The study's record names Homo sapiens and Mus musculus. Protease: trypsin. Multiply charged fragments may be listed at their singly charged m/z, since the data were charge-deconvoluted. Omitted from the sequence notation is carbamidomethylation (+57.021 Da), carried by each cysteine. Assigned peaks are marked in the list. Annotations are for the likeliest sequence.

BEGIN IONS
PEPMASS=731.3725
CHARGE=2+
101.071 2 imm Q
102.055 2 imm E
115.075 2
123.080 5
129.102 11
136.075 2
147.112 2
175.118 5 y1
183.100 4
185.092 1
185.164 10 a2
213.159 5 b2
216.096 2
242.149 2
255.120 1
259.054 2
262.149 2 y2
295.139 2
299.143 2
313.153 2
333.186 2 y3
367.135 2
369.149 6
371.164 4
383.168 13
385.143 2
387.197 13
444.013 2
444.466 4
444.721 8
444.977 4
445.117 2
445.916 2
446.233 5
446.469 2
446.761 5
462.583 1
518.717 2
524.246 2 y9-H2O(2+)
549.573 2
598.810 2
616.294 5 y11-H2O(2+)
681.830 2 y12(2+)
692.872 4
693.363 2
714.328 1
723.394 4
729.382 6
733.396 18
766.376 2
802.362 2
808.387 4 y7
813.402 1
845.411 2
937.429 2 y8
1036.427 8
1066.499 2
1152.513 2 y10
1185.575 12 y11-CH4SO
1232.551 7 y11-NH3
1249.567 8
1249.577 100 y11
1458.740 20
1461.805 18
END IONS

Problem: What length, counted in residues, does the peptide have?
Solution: A total of 13 residues.

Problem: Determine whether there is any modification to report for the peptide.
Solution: Yes, it is modified: oxidation on M8.

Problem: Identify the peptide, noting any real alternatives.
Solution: VIPSQESM(ox)QLASR
Match confidence: secure
Competing matches: n/a

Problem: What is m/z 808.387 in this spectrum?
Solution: The ion y7 accounts for m/z 808.387: the last 7 residues (SMQLASR), charge 1+.

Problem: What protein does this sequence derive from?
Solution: Esterase OVCA2 (Ovca2, Q9D7E3, Mus musculus), residues 179 to 191.

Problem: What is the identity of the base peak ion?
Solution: The signal at m/z 1249.577 is annotated y11: the last 11 residues (PSQESMQLASR), charge 1+.

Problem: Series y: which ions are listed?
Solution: y1, y2, y3, y7, y8, y10, y11 and y12.